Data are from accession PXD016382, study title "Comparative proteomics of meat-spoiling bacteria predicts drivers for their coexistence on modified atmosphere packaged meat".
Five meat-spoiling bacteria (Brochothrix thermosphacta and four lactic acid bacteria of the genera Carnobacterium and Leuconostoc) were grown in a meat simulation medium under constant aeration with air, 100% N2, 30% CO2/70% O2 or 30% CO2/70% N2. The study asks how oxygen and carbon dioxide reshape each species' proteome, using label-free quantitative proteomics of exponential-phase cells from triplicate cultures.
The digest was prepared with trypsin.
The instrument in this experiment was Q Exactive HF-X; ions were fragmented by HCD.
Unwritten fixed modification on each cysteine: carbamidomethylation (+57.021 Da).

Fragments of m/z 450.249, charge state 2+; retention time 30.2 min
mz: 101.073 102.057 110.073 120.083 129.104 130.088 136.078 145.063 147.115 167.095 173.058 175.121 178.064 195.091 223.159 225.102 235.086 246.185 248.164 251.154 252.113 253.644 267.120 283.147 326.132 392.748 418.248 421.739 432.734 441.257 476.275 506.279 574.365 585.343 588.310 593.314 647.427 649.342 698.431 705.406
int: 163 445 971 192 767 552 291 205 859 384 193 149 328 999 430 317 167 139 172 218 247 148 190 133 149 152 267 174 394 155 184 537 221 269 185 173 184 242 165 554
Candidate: GHMSLQVK, probability 99%
PTMs: none | Formula: C38H66N12O11S | Calculated monoisotopic mass: 898.4695 Da | Explained intensity: 47% | Neutral mass: 898.483 Da | Order not fixed by the main ion series: S4-Q6
Peak identities:
y1 147.115
y2 246.185
y5 574.365
y6 705.406
y7++ 421.739
b2 195.091
b3 326.132
y1-H2O 129.104
y1-NH3 130.088
a2 167.095
immonium Q 101.073
immonium H 110.073